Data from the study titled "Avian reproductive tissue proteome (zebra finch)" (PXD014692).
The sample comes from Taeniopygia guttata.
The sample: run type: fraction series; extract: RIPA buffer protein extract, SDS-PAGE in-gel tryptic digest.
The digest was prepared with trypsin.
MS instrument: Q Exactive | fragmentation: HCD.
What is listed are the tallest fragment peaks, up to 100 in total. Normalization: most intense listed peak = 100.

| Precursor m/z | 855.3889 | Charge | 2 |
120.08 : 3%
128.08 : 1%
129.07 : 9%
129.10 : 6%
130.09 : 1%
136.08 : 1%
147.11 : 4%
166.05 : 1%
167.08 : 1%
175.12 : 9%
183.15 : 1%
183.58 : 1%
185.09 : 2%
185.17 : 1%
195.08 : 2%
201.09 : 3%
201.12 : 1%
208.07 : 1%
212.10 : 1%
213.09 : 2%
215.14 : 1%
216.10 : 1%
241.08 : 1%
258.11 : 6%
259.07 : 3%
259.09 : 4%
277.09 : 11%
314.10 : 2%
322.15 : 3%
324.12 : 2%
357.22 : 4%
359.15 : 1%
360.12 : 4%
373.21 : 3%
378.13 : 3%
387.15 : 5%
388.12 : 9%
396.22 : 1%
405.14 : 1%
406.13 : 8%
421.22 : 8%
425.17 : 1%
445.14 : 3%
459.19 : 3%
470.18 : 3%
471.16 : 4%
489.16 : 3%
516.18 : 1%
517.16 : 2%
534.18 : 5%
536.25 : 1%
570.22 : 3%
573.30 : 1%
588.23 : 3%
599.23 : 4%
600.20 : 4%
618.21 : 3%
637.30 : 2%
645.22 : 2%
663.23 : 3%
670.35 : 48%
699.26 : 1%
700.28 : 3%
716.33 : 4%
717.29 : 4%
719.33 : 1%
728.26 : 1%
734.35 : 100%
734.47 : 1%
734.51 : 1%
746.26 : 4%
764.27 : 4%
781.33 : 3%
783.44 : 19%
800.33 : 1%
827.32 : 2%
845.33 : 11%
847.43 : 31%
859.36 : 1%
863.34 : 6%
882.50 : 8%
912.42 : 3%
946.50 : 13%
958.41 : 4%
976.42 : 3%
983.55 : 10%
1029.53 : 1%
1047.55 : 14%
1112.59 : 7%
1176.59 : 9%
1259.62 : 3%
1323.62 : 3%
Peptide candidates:
1. GAEEM(ox)ETVIPTDVM(ox)R: very strong
Theoretical neutral mass: 1708.7648 Da | Precursor mass error: -0.9 ppm | Share of listed intensity explained: 80% | Organism: Taeniopygia guttata | Neutral mass: 1708.763 Da
Assigned peaks: 129.07 b2; 175.12 y1; 201.09 AE internal; 201.12 TV internal; 241.08 EE-H2O internal; 258.11 b3; 259.09 EE internal; 277.09 EM(ox) internal; 322.15 y2; 357.22 y3-CH4SO; 359.15 a4; 360.12 M(ox)ET-H2O internal; 378.13 M(ox)ET internal; 387.15 b4; 388.12 EEM(ox)-H2O internal; 406.13 EEM(ox) internal; 421.22 y3; 470.18 b5-CH4SO; 534.18 b5; 536.25 y4; 573.30 y5-CH4SO; 599.23 b6-CH4SO; 637.30 y5; 645.22 b6-H2O; 663.23 b6; 670.35 y6-CH4SO; 700.28 b7-CH4SO; 734.35 y6; 746.26 b7-H2O; 764.27 b7; 783.44 y7-CH4SO; 845.33 b8-H2O; 847.43 y7; 863.34 b8; 882.50 y8-CH4SO; 946.50 y8; 958.41 b9-H2O; 976.42 b9; 983.55 y9-CH4SO; 1029.53 y9-H2O; 1047.55 y9; 1112.59 y10-CH4SO; 1176.59 y10; 1323.62 y11